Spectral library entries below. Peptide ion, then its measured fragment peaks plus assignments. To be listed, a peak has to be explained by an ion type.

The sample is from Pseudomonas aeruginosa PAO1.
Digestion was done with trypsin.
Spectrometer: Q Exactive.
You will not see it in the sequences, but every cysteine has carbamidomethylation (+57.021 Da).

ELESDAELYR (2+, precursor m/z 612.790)
158.093 [4%] = y1-NH3, 175.118 [27%] = y1, 215.139 [100%] = a2, 225.122 [26%] = b2-H2O,
243.133 [9%] = b2, 321.155 [8%] = y2-NH3, 338.180 [23%] = y2, 451.266 [35%] = y3,
580.307 [25%] = y4, 651.346 [65%] = y5, 766.375 [29%] = y6, 853.407 [66%] = y7,
964.435 [10%] = y8-H2O, 965.426 [11%] = y8-NH3, 982.448 [64%] = y8
Match probability: 0.99